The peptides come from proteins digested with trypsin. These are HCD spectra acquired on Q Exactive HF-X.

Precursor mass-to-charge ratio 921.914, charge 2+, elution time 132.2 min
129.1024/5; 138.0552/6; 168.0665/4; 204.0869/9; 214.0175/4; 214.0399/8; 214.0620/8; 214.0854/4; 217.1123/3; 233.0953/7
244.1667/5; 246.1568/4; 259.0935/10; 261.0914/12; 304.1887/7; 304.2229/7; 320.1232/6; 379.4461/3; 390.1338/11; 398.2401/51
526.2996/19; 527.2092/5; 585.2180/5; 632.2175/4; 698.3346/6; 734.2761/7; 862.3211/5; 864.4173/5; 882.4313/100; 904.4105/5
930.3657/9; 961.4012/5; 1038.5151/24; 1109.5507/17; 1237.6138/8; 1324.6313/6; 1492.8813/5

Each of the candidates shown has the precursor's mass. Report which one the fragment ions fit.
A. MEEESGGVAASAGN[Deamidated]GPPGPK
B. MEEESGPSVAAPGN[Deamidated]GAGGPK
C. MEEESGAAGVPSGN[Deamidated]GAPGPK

MEEESGAAGVPSGN[Deamidated]GAPGPK, listed as C. b and y ions that find a matching peak: 8 for A, 5 for B and 14 for C.

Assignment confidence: 98%
Annotated peaks: y10 (882.43) | y4 (398.24) | y12 (1038.52) | y6 (526.30) | y13 (1109.55) | b2 (261.09) | b3 (390.13) | internal EE (259.09) | y15 (1237.61) | b7 (734.28) | a2 (233.10) | y16 (1324.63) | y8 (698.33) | b9 (862.32) | y10-18 (864.42) | y1-18 (129.10) | b10 (961.40) | y2 (244.17)